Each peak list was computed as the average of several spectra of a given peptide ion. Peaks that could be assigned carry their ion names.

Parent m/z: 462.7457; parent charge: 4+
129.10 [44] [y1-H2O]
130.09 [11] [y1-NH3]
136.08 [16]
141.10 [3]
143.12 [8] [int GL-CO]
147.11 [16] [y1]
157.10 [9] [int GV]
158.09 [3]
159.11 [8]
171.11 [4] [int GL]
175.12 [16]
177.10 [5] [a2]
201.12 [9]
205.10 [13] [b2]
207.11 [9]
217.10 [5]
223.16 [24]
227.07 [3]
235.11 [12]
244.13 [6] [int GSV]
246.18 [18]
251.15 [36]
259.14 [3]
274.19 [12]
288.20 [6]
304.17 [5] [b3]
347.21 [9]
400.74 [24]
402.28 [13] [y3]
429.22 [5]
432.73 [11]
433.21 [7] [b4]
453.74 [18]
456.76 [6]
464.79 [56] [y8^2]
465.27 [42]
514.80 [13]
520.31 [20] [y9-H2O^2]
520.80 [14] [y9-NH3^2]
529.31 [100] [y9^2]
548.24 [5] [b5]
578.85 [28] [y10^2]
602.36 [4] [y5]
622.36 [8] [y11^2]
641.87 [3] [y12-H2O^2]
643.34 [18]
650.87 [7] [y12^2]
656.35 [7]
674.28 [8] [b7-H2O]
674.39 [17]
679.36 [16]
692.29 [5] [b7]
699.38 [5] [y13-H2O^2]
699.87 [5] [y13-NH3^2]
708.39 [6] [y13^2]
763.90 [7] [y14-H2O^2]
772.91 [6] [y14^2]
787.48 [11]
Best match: FGVEDGSVEGLRAEVRK
ID confidence: 0.99
Other contenders: n/a
Chemical formula: C79H130N24O27; Calculated monoisotopic mass: 1846.9537 Da; Share of listed intensity explained: 53%; Backbone bonds with an ion: 11 of 16; Source protein: Trigger factor (tig, P0A850); Protein's organism: Escherichia coli; Order not shown by the fragments: F1-G2, G10-R12, A13-E14, V15-R16

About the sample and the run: The analysed material came from Escherichia coli. Fragmented by HCD.